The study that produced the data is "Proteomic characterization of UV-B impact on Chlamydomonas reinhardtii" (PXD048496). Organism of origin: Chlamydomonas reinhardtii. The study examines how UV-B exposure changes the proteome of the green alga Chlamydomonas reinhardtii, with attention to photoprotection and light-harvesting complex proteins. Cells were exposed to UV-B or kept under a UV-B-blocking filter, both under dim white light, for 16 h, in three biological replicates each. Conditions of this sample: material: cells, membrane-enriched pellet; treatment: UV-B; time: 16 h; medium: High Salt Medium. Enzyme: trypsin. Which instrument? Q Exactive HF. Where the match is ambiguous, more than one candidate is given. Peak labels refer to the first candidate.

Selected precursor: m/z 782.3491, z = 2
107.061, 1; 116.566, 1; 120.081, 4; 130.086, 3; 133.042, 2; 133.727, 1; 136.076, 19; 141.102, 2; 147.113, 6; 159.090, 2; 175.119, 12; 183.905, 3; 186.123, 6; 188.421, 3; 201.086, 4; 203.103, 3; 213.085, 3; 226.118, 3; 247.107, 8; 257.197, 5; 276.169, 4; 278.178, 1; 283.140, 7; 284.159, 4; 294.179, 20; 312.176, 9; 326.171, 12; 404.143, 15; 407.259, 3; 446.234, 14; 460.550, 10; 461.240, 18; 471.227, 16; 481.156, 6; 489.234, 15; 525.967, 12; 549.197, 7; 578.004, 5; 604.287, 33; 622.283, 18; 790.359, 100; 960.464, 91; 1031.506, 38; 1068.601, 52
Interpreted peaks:
- y1 +R, 175.119
- y2 +H, 312.176
- y4 +YE, 604.287
- y5 +W, 790.359
- y7 +GI, 960.464
- y8 +A, 1031.506
- b3 +[Gln->pyro-Glu]-QYE, 404.143
- a2, 247.107
- int(EA), 201.086
- immonium Y, 136.076
- immonium W, 159.090
Top candidate: [Gln->pyro-Glu]-QYEEAGIWYEHR, very strong, 99%
Modified residues: cyclisation to pyroglutamate on the N-terminus
Error: +3.0 ppm
Intensity explained: 55%
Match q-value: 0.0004
Protein match: Isocitrate dehydrogenase [NADP] (CHLRE_04g214500v5, A0A2K3DTT8)
Protein positions: 268-279
Measured neutral mass: 1562.684 Da
Stretches of unproven order: Q1-E3, G6-I7, Y9-E10